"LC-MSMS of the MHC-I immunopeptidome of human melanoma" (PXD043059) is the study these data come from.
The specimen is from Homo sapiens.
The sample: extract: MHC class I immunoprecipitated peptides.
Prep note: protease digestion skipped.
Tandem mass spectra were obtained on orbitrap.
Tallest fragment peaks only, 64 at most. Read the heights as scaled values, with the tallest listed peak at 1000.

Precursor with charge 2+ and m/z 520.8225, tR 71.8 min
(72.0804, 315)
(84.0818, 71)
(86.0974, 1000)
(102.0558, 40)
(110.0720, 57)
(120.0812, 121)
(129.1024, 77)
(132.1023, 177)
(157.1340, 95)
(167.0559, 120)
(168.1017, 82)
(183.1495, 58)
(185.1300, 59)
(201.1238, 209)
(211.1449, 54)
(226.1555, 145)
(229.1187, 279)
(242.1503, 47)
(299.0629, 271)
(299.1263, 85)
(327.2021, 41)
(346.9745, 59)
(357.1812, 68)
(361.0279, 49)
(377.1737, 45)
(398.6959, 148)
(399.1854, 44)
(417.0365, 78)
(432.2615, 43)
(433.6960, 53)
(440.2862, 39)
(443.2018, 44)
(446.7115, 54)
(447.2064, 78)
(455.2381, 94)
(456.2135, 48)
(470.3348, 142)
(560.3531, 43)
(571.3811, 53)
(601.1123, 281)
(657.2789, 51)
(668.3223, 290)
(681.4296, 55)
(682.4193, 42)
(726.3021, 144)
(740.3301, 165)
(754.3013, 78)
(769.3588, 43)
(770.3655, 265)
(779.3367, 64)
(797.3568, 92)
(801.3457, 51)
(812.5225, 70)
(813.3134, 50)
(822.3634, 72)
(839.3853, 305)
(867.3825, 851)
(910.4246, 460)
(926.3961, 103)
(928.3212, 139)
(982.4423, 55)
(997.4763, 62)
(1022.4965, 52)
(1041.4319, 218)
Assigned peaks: y(1) = 132.1023, y(4) = 470.3348, y(5) = 571.3811, y(7) = 812.5225, b(2) = 229.1187, y(6)-H2O = 681.4296, y(6)-NH3 = 682.4193, a(2) = 201.1238, internal-TPK = 327.2021, internal-TPKI = 440.2862, V immonium = 72.0804, K-NH3 immonium = 84.0818, L/I immonium = 86.0974, E immonium = 102.0558
Peptide call: VEIQTPKII - 99%
PTMs: none
Explained intensity: 29%
Species: Homo sapiens